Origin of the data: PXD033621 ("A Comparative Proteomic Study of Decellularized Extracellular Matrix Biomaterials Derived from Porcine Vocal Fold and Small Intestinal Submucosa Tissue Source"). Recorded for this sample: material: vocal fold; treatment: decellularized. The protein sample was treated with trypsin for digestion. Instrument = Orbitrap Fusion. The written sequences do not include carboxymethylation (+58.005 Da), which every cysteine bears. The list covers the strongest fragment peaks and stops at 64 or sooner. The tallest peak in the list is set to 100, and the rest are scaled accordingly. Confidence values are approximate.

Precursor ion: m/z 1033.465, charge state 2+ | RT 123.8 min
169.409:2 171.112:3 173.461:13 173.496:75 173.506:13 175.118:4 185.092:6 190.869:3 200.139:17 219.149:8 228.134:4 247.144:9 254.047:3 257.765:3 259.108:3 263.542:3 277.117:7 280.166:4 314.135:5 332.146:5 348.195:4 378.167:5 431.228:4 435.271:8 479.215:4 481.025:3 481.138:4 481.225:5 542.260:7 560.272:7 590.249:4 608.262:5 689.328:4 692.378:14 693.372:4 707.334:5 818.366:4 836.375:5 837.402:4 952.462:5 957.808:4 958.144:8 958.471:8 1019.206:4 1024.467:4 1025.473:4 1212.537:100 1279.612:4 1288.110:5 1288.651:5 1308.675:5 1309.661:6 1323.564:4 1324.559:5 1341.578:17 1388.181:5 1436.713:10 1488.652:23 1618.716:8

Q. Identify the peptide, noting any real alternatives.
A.
- FVTTEFEPCFDAADFIR, 99%

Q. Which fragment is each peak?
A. y10 at 1212.537; y12 at 1488.652; y11 at 1341.578; y6 at 692.378; b2 at 247.144; a2 at 219.149; y3 at 435.271; internal EF at 277.117; b5-H2O at 560.272; b6-H2O at 707.334; internal TTE at 332.146; b7-H2O at 836.375; internal TEF at 378.167; y11-NH3 at 1324.559; internal TTE-H2O at 314.135; internal TTEF at 479.215; b4-H2O at 431.228; y11-H2O at 1323.564; parent-H2O^2 at 1024.467; y1 at 175.118; b3 at 348.195; internal EF-H2O at 259.108

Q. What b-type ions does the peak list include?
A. b2 and b3.

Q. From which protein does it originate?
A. Glycine amidinotransferase, mitochondrial (GATM, P50441), residues 244 to 260.

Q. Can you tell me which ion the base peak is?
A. Identity of m/z 1212.537: y10 - the last 10 residues (PCFDAADFIR), charge 1+.